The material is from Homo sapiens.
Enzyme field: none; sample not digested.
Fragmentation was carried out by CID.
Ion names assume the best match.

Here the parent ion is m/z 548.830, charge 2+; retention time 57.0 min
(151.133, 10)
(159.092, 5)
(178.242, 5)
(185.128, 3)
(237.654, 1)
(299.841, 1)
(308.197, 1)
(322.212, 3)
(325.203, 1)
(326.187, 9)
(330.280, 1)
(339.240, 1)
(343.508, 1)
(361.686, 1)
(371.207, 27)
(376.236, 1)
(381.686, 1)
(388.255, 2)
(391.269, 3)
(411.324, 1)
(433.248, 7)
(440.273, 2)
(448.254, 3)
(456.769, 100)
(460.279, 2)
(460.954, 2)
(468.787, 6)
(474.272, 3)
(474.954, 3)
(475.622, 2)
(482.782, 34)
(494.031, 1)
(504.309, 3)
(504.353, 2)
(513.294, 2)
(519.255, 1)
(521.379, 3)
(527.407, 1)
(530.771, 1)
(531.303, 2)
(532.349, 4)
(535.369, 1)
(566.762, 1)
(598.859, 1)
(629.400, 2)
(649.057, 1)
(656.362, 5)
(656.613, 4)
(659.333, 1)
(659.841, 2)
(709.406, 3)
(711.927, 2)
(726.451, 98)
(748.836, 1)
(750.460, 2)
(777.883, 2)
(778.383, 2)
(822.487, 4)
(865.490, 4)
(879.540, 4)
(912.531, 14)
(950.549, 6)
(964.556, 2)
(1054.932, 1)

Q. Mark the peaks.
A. y7++ 456.77; y6+ 726.45; b3+ 371.21; y7+ 912.53; b8+ 950.55; Imm-W 159.09; b7+ 822.49; y7-NH3++ 448.25; b2+ 185.13; b6+ 709.41; y3+ 388.26; y5+ 629.40

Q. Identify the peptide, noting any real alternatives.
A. ALWPQIIQK (99%)

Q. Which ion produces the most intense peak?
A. m/z 456.769 is y7++: the last 7 residues (WPQIIQK), charge 2+.

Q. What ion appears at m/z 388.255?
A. m/z 388.255 represents y3+, namely the last 3 residues (IQK), charge 1+.

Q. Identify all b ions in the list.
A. b2, b3, b6, b7 and b8.

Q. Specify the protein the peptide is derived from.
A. N-acetylneuraminate (7)9-O-acetyltransferase (CASD1, Q96PB1), residues 533 to 541.